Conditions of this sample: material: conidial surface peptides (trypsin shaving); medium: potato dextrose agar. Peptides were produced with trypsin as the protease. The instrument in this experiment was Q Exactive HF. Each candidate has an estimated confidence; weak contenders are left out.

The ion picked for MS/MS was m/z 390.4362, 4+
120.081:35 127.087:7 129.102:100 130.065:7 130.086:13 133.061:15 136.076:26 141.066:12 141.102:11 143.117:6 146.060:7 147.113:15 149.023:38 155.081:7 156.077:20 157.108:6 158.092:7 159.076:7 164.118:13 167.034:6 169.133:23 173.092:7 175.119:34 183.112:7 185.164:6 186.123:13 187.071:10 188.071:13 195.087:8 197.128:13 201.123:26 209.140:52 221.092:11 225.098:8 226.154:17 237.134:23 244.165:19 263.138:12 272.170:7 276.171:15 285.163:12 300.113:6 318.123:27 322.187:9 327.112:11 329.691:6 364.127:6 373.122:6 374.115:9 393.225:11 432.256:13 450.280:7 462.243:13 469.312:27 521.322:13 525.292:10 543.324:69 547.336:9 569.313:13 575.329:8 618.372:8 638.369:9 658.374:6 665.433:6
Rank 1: ADLQNDEDHAFRK
Match confidence: 75%
Alternative assignments: nothing close
Fragment annotation:
120.081 35 imm. F
127.087 7 ?
129.102 100 y1-H2O
130.065 7 ?
130.086 13 y1-NH3
133.061 15 ?
136.076 26 ?
141.066 12 ?
141.102 11 ?
143.117 6 ?
146.060 7 ?
147.113 15 y1
149.023 38 ?
155.081 7 ?
156.077 20 ?
157.108 6 ?
158.092 7 ?
159.076 7 a2
164.118 13 ?
167.034 6 ?
169.133 23 ?
173.092 7 ?
175.119 34 ?
183.112 7 ?
185.164 6 ?
186.123 13 ?
187.071 10 b2
188.071 13 ?
195.087 8 ?
197.128 13 ?
201.123 26 ?
209.140 52 ?
221.092 11 ?
225.098 8 ?
226.154 17 ?
237.134 23 ?
244.165 19 ?
263.138 12 ?
272.170 7 ?
276.171 15 ?
285.163 12 ?
300.113 6 ?
318.123 27 ?
322.187 9 ?
327.112 11 ?
329.691 6 y5^2+
364.127 6 ?
373.122 6 ?
374.115 9 ?
393.225 11 ?
432.256 13 ?
450.280 7 y3
462.243 13 ?
469.312 27 ?
521.322 13 y4
525.292 10 ?
543.324 69 ?
547.336 9 ?
569.313 13 ?
575.329 8 ?
618.372 8 ?
638.369 9 ?
658.374 6 y5
665.433 6 ?